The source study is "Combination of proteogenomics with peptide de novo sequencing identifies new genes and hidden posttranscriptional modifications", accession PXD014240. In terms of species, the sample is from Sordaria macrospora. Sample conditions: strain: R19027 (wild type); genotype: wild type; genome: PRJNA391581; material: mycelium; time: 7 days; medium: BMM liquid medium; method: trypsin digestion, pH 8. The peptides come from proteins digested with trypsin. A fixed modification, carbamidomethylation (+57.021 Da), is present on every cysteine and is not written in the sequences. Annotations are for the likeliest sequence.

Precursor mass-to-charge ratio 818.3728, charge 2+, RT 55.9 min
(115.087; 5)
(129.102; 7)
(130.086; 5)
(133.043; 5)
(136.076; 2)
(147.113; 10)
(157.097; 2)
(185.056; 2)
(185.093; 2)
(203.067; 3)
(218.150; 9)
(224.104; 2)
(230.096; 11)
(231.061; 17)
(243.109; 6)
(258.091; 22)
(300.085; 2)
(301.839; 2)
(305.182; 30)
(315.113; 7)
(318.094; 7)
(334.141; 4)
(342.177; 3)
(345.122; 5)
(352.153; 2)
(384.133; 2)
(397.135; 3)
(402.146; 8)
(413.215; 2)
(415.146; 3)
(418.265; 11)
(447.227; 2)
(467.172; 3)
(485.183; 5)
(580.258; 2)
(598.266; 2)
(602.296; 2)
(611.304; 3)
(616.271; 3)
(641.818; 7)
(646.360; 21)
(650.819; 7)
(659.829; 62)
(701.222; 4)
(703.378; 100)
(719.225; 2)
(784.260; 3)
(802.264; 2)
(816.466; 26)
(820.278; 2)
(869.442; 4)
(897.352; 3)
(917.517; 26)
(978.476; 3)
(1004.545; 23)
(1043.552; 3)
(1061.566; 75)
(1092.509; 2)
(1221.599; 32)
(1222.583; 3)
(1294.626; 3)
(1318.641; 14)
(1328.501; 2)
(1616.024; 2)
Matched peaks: 129.102 [y(1)-H2O]; 130.086 [y(1)-NH3]; 133.043 [Imm-C(cam)]; 147.113 [y(1)]; 157.097 [int. SP-CO]; 185.093 [int. SP]; 203.067 [a(2)]; 218.150 [y(2)]; 230.096 [int. PC-CO]; 231.061 [b(2)]; 258.091 [int. PC]; 300.085 [b(3)-H2O]; 305.182 [y(3)]; 315.113 [int. PCG]; 318.094 [b(3)]; 345.122 [int. SPC]; 397.135 [b(4)-H2O]; 402.146 [int. SPCG]; 415.146 [b(4)]; 418.265 [y(4)]; 602.296 [y(12)-H2O^2]; 611.304 [y(12)^2]; 616.271 [int. PCGSTI]; 646.360 [y(6)]; 650.819 [y(13)-H2O^2]; 659.829 [y(13)^2]; 701.222 [b(7)-H2O]; 703.378 [y(7)]; 719.225 [b(7)]; 802.264 [b(8)-H2O]; 816.466 [y(8)]; 820.278 [b(8)]; 917.517 [y(9)]; 1004.545 [y(10)]; 1043.552 [y(11)-H2O]; 1061.566 [y(11)]; 1221.599 [y(12)]; 1318.641 [y(13)]
Likeliest peptide: N[+0.9840]DSPCGSTIGPMLSAK (99%)
Calculated mass: 1634.7280 Da
Precursor error: +1.9 ppm
Intensity explained: 88%
Bond coverage: 13 of 15
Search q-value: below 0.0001
Protein: aspartyl aminopeptidase (SMACR_08078, A0A8S8ZSI8)
Protein positions: 472-487
Protein's organism: Sordaria macrospora
Stretches of unproven order: N1-D2, P11-M12